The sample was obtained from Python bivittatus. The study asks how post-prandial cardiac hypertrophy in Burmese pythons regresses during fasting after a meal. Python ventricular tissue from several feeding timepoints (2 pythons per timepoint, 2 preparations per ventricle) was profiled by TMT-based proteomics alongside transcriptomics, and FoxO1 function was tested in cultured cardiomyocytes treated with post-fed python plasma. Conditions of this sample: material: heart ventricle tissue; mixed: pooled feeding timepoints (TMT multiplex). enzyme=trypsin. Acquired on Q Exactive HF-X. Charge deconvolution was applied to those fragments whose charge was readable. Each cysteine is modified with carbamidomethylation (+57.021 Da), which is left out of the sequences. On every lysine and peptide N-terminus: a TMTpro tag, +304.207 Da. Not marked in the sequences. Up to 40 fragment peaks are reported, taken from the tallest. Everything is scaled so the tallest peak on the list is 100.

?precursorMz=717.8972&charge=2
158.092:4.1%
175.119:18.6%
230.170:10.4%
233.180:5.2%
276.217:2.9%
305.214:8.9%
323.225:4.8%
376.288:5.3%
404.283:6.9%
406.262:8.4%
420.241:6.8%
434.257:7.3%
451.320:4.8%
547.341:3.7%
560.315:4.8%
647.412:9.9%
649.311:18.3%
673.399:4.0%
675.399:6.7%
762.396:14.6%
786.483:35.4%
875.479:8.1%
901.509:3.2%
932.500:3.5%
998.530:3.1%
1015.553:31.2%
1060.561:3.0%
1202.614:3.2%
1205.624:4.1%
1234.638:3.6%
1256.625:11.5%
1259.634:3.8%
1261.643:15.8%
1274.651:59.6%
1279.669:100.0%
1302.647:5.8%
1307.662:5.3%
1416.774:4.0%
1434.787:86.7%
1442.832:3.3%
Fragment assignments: 175.12 y1 +R, 560.32 y5, 673.40 y6 +I, 786.48 y7 +L, 901.51 y8 +D, 1015.55 y9 +N, 420.24 b1 +D, 649.31 b3 +ND, 762.40 b4 +L, 875.48 b5 +I, 932.50 b6 +G, 1060.56 b7 +Q, 158.09 y1-NH3, 998.53 y9-NH3, 1434.79 prec, 305.21 intact tag
Rank 1: DNDLIGQTVR (very strong)
Molecular formula: C54[13C]7H104N16[15N]2O21; Monoisotopic mass: 1433.7799 Da; Intensity explained: 46%; Species: Python bivittatus; Measured neutral mass: 1433.780 Da; Order not fixed by the main ion series: T8-V9